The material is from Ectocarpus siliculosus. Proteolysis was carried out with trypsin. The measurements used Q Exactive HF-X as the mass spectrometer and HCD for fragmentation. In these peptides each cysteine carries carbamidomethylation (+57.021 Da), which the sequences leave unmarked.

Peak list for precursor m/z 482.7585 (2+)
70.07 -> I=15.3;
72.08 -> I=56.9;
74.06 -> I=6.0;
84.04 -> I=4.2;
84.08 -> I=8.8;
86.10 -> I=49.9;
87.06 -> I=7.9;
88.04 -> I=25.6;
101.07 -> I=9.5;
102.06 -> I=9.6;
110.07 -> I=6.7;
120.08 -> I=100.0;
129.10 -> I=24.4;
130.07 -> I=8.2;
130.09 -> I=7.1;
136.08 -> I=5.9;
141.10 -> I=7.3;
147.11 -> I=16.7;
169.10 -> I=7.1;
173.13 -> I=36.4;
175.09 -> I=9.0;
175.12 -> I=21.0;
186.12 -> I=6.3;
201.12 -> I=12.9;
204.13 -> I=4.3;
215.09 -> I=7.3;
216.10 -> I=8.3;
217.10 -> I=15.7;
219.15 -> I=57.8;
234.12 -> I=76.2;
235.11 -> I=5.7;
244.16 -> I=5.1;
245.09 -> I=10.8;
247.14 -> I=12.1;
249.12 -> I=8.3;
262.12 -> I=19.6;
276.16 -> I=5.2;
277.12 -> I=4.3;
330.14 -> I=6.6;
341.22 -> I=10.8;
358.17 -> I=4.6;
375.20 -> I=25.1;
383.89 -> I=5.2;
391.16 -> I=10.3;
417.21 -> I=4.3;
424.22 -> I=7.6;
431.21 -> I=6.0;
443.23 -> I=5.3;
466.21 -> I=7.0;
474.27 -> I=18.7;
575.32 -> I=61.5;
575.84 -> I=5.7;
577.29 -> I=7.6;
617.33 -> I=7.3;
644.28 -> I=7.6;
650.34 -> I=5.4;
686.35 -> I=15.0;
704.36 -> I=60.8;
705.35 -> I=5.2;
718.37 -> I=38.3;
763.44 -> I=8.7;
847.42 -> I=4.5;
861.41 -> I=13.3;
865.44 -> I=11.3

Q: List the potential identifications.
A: {"VFTNNLEK": 0.99}

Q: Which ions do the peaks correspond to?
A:
V immonium 72.08
T immonium 74.06
E-H2O immonium 84.04
K-NH3 immonium 84.08
L/I immonium 86.10
N immonium 87.06
E immonium 102.06
F immonium 120.08
y1-H2O 129.10
y1-NH3 130.09
y1 147.11
a2 219.15
b2 247.14
y2 276.16
int(TNN) 330.14
y7-H2O++ 424.22
int(TNNL) 443.23
y5 617.33
y6 718.37
y7 865.44

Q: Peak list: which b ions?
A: b2.

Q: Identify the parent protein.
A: Isocitrate dehydrogenase [NADP] (Esi_0048_0101, D7G2Q2), residues 395 to 402.

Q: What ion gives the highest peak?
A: The ion at m/z 120.08 is F immonium, corresponding to the immonium ion of phenylalanine.

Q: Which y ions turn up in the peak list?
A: y1, y2, y5, y6 and y7.